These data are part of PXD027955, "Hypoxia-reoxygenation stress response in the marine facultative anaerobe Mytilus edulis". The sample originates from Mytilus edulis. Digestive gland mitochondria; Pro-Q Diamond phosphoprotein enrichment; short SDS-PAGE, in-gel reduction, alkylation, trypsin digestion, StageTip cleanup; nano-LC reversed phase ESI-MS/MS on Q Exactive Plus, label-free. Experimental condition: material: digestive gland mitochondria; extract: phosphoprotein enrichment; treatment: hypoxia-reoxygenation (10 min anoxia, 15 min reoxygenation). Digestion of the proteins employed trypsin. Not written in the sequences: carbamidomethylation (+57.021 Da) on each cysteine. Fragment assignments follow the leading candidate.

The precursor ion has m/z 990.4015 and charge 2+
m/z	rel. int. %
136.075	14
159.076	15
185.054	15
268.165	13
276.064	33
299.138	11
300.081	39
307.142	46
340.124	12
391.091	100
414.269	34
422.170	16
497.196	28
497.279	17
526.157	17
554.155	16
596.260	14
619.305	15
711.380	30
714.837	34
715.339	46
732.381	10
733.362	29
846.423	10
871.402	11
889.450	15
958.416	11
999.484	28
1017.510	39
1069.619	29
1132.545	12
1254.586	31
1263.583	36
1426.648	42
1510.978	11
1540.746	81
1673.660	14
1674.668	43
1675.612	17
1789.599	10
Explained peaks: 391.091 [b3], 307.142 [y2], 715.339 [y6-H2O], 1426.648 [y11], 1017.510 [y8], 1263.583 [y10], 276.064 [b2], 733.362 [y6], 526.157 [a4], 554.155 [b4], 422.170 [y3], 889.450 [y7], 1673.660 [b13], 136.075 [imm Y], 1132.545 [y9]
Proposed peptide: DCDYYMDQRPTIDCK [0.99]
Theoretical neutral mass: 1978.7859 Da; Mass error: +1.3 ppm; Explained intensity: 46%; Backbone bonds with an ion: 10 of 14; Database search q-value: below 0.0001; Protein: Uncharacterized protein (MEDL_47722, A0A8S3TN38); Location: 560-574; Observed mass: 1978.788 Da; Order taken from the database: D1-C2, P10-I12, C14-K15